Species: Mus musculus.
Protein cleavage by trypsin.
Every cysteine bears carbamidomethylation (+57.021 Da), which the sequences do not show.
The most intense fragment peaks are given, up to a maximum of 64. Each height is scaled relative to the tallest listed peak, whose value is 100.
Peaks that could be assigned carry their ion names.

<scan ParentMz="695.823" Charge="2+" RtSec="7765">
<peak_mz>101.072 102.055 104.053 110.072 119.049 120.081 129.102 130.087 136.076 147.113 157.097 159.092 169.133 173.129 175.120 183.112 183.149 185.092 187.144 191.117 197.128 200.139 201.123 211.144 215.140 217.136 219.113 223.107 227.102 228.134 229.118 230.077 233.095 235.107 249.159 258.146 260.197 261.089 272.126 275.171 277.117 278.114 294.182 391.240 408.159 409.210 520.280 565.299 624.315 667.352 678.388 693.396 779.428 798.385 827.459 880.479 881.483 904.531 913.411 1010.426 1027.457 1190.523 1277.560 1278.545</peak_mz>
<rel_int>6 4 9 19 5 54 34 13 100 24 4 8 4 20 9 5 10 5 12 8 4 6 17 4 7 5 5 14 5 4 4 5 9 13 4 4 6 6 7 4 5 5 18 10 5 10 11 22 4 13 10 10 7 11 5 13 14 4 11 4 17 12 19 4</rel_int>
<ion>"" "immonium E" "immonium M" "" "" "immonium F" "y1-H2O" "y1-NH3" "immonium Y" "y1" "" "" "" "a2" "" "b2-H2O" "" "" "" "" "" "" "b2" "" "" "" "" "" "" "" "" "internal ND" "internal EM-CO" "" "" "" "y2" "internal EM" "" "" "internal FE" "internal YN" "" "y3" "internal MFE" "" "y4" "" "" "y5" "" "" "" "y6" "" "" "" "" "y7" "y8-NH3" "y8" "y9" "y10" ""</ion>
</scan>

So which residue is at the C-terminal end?
Residue: lysine (K).

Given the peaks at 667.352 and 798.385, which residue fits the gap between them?
Measured gap 131.033 versus residue mass 131.040: a match to methionine (M).

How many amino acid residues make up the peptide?
11 residues.

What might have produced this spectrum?
ISYNDMFEMLK - firm, 99%
Looks chimeric with: FADNTFSGSYITTIGVDFK (3+), giving b2 219.113, y2 294.182, y3 409.210, y5 565.299, y7 779.428, y8 880.479